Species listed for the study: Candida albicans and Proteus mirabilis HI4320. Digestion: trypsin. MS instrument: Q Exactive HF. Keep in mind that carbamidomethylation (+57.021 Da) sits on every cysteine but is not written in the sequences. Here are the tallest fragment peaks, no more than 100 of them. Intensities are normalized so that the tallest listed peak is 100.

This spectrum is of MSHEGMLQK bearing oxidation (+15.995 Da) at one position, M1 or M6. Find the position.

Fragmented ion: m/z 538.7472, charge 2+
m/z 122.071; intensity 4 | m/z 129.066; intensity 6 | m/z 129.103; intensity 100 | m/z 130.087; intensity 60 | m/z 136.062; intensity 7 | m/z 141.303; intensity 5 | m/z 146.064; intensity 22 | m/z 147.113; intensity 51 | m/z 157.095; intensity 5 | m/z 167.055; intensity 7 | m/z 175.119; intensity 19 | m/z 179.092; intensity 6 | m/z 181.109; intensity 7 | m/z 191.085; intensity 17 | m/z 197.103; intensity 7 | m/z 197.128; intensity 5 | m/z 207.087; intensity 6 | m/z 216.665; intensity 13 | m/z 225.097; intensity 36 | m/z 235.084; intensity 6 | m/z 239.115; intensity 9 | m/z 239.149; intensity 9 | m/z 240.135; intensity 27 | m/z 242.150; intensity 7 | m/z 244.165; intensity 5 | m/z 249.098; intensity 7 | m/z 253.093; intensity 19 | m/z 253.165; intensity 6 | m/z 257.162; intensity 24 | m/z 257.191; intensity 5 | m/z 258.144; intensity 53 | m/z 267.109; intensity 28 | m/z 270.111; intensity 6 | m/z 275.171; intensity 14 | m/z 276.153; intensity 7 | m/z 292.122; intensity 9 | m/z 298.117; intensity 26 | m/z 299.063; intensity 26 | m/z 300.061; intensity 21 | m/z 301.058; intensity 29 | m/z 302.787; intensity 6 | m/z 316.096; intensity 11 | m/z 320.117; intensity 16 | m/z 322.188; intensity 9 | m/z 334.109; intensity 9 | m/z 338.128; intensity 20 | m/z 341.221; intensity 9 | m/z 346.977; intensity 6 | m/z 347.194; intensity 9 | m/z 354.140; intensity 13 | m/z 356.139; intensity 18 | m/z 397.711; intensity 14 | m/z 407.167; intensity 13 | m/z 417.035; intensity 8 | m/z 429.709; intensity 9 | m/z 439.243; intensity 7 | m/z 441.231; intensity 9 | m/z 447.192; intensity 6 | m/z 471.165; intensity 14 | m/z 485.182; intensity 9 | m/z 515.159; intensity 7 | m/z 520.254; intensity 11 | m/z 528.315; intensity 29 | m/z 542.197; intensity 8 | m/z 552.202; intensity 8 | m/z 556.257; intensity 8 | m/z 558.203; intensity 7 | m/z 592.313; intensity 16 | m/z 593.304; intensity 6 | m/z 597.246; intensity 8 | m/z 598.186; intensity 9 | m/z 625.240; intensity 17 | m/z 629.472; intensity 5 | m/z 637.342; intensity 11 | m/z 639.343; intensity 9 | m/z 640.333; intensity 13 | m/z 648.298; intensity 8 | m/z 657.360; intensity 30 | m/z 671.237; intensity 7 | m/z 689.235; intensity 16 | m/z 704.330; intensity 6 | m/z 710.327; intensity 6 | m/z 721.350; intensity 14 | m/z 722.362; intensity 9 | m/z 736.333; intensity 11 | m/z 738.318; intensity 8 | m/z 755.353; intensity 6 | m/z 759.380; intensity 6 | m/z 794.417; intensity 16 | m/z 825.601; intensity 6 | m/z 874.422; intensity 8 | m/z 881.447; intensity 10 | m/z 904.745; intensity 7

The ion evidence from b3+ at 356.139, y5+ at 592.313 and y6+ at 721.350 matches a modified M6 and not a modification on M1. With the modification at M6, the peptide reads MSHEGM(ox)LQK.

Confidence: firm, 99%
Fragment ions: [(129.10, "y1-H2O+"), (130.09, "y1-NH3+"), (147.11, "y1+"), (191.09, "a2+"), (257.16, "y2-H2O+"), (258.14, "y2-NH3+"), (275.17, "y2+"), (316.10, "EGM(ox)-H2O internal"), (334.11, "EGM(ox) internal"), (338.13, "b3-H2O+"), (354.14, "SHE internal"), (356.14, "b3+"), (397.71, "y7-CH4SO++"), (429.71, "y7++"), (447.19, "EGM(ox)L internal"), (471.17, "HEGM(ox) internal"), (485.18, "b4+"), (528.32, "y5-CH4SO+"), (542.20, "b5+"), (592.31, "y5+"), (625.24, "b6-CH4SO+"), (657.36, "y6-CH4SO+"), (671.24, "b6-H2O+"), (689.24, "b6+"), (704.33, "y6-NH3+"), (721.35, "y6+"), (738.32, "b7-CH4SO+"), (794.42, "y7-CH4SO+"), (881.45, "y8-CH4SO+")]